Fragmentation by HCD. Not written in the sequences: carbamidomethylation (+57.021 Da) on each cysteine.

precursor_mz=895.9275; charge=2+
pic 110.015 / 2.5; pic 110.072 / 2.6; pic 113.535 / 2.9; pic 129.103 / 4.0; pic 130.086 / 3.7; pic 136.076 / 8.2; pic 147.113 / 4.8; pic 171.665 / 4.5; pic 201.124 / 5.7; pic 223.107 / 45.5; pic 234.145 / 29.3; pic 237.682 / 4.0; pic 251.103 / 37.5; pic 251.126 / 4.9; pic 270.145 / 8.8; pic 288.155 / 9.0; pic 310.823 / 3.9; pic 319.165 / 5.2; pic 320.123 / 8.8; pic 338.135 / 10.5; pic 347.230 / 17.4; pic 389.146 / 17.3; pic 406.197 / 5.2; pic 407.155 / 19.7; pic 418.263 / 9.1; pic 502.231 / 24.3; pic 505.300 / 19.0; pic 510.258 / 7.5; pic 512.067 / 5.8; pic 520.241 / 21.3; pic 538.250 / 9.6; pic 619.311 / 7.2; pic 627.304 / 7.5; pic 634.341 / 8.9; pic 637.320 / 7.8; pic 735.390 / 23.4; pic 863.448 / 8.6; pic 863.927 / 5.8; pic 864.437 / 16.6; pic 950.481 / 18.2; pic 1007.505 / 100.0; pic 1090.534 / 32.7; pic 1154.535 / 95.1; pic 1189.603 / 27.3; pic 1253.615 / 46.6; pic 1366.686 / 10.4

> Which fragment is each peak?
147.113 y1+ +K, 234.145 y2+ +S, 347.230 y3+ +L, 418.263 y4+ +A, 505.300 y5+ +S, 634.341 y6+ +E, 735.390 y7+ +T, 863.448 y8+ +Q, 950.481 y9+ +S, 1007.505 y10+ +G, 1154.535 y11+ +M(ox), 1253.615 y12+ +V, 627.304 y12++, 1366.686 y13+ +L, 251.103 b2+ +SY, 338.135 b3+ +S, 538.250 b5+ +SL, 637.320 b6+ +V, 129.103 y1-H2O+, 130.086 y1-NH3+, 1090.534 y11-CH4SO+, 1189.603 y12-CH4SO+, 320.123 b3-H2O+, 407.155 b4-H2O+, 520.241 b5-H2O+, 619.311 b6-H2O+, 223.107 a2+, 510.258 a5+, 863.927 precursor-CH4SO++, 201.124 SL internal, 270.145 SSL-H2O internal, 288.155 SSL internal, 136.076 Y immonium

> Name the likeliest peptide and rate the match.
SYSSLVM(ox)GSQTESALSK
Certainty: 99%

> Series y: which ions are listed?
y1, y2, y3, y4, y5, y6, y7, y8, y9, y10, y11, y12 and y13.

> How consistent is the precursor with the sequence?
Calculated m/z: 895.9275; error: 0.0 ppm.

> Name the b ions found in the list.
b2, b3, b5 and b6.

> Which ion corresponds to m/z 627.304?
Ion: y12++. m/z: 627.304. Corresponds to the last 12 residues (VMGSQTESALSK), charge 2+.